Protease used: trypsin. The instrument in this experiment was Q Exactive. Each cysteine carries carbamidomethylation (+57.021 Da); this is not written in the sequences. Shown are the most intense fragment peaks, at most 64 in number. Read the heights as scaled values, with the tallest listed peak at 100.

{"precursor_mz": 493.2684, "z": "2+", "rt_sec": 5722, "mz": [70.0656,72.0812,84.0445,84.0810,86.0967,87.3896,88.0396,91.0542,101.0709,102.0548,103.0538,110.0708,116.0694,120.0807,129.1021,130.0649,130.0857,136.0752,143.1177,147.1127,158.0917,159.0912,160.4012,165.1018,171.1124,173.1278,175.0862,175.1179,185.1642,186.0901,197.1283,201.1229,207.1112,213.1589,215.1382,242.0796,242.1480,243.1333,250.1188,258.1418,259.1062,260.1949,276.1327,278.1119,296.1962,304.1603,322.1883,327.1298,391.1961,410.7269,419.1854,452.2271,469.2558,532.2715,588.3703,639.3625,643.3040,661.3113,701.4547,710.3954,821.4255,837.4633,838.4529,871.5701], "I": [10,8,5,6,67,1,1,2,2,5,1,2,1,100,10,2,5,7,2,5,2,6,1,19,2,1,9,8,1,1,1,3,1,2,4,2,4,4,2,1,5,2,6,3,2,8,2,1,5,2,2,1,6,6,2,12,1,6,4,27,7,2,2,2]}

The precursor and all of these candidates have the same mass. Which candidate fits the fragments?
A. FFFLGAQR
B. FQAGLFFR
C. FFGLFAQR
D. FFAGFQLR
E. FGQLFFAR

Option B: FQAGLFFR.

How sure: 0.99
Explained peaks:
ion	m/z
Imm-Q-17	84.04
Imm-L/I	86.10
Imm-Q	101.07
Imm-F	120.08
int GL-28	143.12
y1-17	158.09
int GL	171.11
y1	175.12
int AGL	242.15
b2-17	259.11
b2	276.13
y2	322.19
y3-17	452.23
y3	469.26
y5	639.36
y6	710.40
y7-17	821.43
y7	838.45